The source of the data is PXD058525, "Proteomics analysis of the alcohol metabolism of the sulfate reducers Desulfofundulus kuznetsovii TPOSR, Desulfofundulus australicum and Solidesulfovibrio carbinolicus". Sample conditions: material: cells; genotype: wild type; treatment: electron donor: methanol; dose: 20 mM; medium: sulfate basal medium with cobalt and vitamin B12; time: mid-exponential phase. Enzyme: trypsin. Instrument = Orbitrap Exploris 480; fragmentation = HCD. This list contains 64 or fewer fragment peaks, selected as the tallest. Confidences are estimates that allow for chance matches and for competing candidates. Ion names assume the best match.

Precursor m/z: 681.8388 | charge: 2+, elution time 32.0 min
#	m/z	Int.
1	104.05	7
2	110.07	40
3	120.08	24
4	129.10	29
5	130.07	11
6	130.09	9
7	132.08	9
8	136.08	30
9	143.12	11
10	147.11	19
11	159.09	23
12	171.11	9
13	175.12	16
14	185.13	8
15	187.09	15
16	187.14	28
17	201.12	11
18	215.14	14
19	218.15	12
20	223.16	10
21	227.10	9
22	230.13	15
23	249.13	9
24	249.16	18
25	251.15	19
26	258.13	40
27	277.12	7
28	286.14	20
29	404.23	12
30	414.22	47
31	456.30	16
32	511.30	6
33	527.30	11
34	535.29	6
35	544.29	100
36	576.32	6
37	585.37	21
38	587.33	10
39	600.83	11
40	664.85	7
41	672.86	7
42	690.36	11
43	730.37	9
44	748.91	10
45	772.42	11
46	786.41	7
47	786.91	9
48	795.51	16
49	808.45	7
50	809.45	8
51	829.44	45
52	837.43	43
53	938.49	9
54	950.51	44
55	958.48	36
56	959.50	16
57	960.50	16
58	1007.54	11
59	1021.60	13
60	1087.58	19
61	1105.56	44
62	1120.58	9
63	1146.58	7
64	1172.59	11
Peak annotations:
| m/z | ion |
|---|---|
| 175.12 | y1 |
| 456.30 | y4 |
| 587.33 | y5 |
| 772.42 | y7 |
| 829.44 | y8 |
| 958.48 | y9 |
| 1105.56 | y10 |
| 258.13 | b2 |
| 230.13 | a2 |
| 104.05 | immonium M |
| 120.08 | immonium F |
| 159.09 | immonium W |
Assignment: AWFEGGQMPIAR (confident)
Theoretical neutral mass: 1361.6550 Da; Error: +5.9 ppm; Intensity explained: 25%; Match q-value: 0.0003; Protein: Large ribosomal subunit protein uL15 (rplO, A0A4P6HP19); Residues: 48-59; Stretches of unproven order: A1-W2, G6-Q7, P9-A11
Looks chimeric with: YLHLFNTAWAK, 2+, precursor 682.37. Ions: y1 147.11, y2 218.15, y3 404.23, b3 414.22, b4 527.30, y5 576.32, y6 690.36, y7 837.43, y8 950.51, b8 960.50, y9 1087.58, b9 1146.58